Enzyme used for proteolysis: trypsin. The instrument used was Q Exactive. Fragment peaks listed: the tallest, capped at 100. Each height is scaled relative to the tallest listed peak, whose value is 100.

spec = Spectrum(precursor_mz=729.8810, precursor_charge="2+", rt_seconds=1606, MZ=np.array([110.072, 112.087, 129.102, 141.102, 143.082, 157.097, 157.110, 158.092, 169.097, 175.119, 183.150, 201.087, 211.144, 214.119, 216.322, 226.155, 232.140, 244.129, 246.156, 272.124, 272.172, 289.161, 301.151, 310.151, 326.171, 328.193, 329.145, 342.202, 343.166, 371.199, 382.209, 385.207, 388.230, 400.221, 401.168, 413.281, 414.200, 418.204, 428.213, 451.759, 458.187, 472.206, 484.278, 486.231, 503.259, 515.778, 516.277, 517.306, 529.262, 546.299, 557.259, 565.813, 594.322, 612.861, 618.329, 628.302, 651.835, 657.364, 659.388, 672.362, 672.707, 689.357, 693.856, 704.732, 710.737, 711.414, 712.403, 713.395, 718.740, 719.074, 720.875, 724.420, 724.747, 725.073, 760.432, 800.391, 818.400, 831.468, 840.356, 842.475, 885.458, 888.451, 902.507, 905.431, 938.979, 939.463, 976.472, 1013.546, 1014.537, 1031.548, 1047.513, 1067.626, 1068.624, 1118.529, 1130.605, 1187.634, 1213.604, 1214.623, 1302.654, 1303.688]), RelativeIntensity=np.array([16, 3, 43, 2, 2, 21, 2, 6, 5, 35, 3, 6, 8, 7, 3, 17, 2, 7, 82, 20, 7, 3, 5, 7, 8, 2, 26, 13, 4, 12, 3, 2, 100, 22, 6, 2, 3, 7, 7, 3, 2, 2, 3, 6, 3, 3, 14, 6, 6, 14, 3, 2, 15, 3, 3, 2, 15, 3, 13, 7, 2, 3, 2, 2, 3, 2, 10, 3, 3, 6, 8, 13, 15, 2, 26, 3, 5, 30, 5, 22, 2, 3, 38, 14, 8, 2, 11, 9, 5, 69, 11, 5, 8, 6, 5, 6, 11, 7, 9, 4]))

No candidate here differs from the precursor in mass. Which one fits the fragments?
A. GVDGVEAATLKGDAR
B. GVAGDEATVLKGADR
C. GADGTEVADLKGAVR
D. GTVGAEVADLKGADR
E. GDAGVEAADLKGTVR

Which one? A, GVDGVEAATLKGDAR. The matched b and y ions number 23 for A, 8 for B, 2 for C, 5 for D and 1 for E.

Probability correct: 99%
Peak identities: y1 at 175.119, y2 at 246.156, y4 at 418.204, y5 at 546.299, y6 at 659.388, y7 at 760.432, y8 at 831.468, y9 at 902.507, y9++ at 451.759, y10 at 1031.548, y10++ at 516.277, y11 at 1130.605, y11++ at 565.813, y12 at 1187.634, y12++ at 594.322, y13 at 1302.654, y13++ at 651.835, b2 at 157.097, b3 at 272.124, b4 at 329.145, b5 at 428.213, b6 at 557.259, b13 at 1213.604, y1-H2O at 157.110, y1-NH3 at 158.092, y10-H2O at 1013.546, a2 at 129.102, a3 at 244.129, a4 at 301.151, a5 at 400.221, a6 at 529.262, parent-H2O++ at 720.875, internal AA at 143.082, internal EA at 201.087, internal DGVE at 401.168, imm(R-NH3) at 112.087
Likely also present: TAHTESGSSPYPKPIDVATAR/3 at m/z 729.03, with b3 at 310.151, y5 at 517.306, y8 at 842.475, y10 at 1067.626